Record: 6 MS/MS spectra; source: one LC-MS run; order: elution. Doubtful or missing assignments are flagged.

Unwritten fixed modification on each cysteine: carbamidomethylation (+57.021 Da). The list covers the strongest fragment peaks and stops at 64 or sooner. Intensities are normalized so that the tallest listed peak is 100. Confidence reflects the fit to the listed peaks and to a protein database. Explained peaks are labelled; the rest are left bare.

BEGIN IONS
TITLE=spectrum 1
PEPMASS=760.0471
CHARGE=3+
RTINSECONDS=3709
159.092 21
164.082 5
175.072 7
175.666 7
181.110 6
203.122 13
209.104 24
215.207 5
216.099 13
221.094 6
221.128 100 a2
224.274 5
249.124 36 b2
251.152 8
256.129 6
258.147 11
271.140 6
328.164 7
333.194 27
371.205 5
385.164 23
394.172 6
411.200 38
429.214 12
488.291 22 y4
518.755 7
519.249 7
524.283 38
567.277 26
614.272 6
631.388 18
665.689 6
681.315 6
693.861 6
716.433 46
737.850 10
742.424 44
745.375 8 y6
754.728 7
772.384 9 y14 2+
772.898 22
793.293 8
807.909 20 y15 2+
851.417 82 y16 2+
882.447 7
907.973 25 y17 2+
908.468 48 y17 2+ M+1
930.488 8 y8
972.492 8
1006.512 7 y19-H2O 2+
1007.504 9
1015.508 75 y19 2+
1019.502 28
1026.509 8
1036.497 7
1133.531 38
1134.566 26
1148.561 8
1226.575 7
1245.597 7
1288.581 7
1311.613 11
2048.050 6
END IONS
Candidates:
1. TFSQLSASASRPDGKPCPPFK (90%)
Elemental formula: C100H156N28O31S
Precursor mass error: -0.8 ppm
Backbone bonds with an ion: 8 of 20
Residues the ladder does not order: T1-F2, S3-Q4, S8-D13, G14-K15, P16-C17, P18-K21

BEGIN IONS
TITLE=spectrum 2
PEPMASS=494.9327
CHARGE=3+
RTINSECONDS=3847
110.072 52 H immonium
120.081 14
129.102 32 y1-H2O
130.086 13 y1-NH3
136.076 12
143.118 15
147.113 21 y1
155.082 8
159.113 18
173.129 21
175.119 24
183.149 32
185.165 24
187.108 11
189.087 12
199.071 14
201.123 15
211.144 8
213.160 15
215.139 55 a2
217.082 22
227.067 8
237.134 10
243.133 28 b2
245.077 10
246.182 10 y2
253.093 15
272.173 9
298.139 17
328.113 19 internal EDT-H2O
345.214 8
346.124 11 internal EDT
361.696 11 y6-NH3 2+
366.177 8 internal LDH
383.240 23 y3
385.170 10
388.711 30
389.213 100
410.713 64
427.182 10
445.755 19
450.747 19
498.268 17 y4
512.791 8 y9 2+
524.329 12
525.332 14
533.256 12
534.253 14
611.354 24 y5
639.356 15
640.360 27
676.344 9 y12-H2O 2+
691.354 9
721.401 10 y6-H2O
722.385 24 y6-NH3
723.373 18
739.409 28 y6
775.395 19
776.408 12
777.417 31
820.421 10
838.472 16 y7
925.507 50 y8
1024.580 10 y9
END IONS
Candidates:
1. IEDTVSVQLDHVK (99%)
Elemental formula: C64H107N17O23
Precursor mass error: +2.5 ppm
Backbone bonds with an ion: 10 of 12
Residues the ladder does not order: I1-E2, D3-T4

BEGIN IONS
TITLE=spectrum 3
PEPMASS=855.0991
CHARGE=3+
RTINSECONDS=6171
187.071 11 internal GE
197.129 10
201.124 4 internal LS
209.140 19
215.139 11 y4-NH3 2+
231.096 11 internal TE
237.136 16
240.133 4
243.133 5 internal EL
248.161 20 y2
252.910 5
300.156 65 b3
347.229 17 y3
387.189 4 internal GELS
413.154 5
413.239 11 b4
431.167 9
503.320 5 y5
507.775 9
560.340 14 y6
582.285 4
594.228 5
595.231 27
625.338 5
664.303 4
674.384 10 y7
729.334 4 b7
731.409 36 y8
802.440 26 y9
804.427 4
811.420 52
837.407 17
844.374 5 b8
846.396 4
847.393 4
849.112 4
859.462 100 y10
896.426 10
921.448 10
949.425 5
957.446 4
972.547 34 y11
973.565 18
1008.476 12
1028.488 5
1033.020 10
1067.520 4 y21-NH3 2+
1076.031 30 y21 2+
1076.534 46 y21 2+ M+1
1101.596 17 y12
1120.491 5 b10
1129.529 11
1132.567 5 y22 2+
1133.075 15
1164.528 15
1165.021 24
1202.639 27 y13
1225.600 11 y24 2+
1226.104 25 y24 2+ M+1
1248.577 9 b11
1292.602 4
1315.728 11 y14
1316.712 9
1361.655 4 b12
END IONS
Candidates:
1. IGELSNDDFEKITELGAGNGGVVTK (99%)
Elemental formula: C110H179N29O41
Precursor mass error: -2.3 ppm
Backbone bonds with an ion: 18 of 24
Residues the ladder does not order: G2-E3, S5-D7, F9-E10, G21-V22, T24-K25

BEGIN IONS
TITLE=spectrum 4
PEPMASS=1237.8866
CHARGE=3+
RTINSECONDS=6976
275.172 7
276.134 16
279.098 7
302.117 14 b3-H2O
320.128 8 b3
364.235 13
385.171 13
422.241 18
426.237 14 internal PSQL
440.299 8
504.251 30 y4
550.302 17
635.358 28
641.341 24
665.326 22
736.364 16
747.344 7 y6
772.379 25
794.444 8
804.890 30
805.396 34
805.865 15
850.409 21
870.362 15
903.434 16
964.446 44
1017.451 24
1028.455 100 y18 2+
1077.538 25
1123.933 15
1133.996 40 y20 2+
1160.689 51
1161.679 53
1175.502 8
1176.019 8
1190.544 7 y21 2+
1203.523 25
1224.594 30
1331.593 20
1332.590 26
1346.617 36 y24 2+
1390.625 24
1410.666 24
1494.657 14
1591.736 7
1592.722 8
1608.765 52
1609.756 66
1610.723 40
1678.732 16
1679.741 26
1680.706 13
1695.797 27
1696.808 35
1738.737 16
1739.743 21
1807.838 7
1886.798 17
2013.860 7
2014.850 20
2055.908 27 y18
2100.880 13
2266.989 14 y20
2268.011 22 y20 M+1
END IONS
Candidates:
1. SMTMSFFTSPSQLPNPPAADDETVFHEENPEMK (60%)
Further peaks fit a co-eluting peptide: LRGLCGDMNGEQYDEFQSPTGEFLNNADQFQK, 3+, precursor 1236.88. Ions: y2 at 275.172, y3 at 422.241, b4 at 440.299, y4 at 550.302, y5 at 665.326, y6 at 736.364, b7 at 772.379, y7 at 850.409, y8 at 964.446, y9 at 1077.538, b11 at 1203.523, b12 at 1331.593, y12 at 1410.666, b13 at 1494.657, y14 at 1608.765, y15 at 1695.797, b17 at 2013.860, b18 at 2100.880

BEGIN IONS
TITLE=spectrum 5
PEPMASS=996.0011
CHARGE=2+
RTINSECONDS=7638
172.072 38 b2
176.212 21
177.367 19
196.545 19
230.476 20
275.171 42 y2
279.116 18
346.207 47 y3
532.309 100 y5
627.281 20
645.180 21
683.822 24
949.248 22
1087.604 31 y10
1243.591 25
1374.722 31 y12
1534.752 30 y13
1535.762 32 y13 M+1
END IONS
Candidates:
1. GNLTACTWEEALISVAQK (90%)
Elemental formula: C86H139N23O29S
Precursor mass error: +2.3 ppm
Backbone bonds with an ion: 7 of 17
Residues the ladder does not order: G1-N2, L3-A5, T7-W8, E9-I13, S14-V15, Q17-K18

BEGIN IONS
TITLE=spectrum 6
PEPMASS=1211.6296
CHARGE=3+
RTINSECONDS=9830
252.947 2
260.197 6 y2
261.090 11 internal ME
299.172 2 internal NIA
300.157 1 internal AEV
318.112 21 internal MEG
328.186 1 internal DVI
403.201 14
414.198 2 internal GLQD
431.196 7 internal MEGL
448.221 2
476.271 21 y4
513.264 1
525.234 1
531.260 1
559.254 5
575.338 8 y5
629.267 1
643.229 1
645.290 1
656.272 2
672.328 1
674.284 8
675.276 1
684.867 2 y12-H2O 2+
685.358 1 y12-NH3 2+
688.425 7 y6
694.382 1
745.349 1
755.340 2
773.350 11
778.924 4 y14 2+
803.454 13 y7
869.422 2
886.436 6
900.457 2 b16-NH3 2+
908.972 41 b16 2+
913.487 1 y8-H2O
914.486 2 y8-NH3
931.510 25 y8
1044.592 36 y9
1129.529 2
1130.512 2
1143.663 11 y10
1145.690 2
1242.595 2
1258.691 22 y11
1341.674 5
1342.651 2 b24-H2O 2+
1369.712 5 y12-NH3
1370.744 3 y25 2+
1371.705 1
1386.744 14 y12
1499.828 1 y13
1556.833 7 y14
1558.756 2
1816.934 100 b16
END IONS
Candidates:
1. M(+15.99)QFLGYHLNIAEVGARMEGLQDVIQDIVSEIK (75%)
2. MQFLGYHLNIAEVGARM(+15.99)EGLQDVIQDIVSEIK (15%)

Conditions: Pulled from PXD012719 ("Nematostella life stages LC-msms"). Sample organism: Nematostella vectensis. Digestion protease: trypsin. Setup: Q Exactive, HCD.